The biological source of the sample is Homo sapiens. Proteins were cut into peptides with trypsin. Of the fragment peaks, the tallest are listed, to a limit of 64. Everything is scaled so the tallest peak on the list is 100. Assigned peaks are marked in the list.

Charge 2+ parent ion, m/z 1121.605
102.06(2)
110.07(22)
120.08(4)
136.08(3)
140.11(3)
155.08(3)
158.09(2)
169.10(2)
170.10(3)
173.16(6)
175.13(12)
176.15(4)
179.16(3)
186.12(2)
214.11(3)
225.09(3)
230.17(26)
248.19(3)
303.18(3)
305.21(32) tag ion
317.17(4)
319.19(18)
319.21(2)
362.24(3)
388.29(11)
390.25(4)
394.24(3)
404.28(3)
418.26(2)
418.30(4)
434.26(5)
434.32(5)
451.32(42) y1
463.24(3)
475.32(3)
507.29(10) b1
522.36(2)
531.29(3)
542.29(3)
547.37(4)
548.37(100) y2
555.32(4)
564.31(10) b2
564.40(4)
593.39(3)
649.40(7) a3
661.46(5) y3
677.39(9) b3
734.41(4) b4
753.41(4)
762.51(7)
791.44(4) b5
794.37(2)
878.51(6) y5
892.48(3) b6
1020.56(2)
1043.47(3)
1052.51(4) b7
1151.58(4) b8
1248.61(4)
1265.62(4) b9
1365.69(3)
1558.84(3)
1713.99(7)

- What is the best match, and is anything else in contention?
  (tmtpro)-W(ox)GLGGTC(cam)VNVGC(cam)IPK(tmtpro)
Confidence: 90%

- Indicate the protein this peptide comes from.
  Thioredoxin reductase 2, mitochondrial (TXNRD2, Q9NNW7), residues 80 to 94 (not unique: other genes encoding it, 2).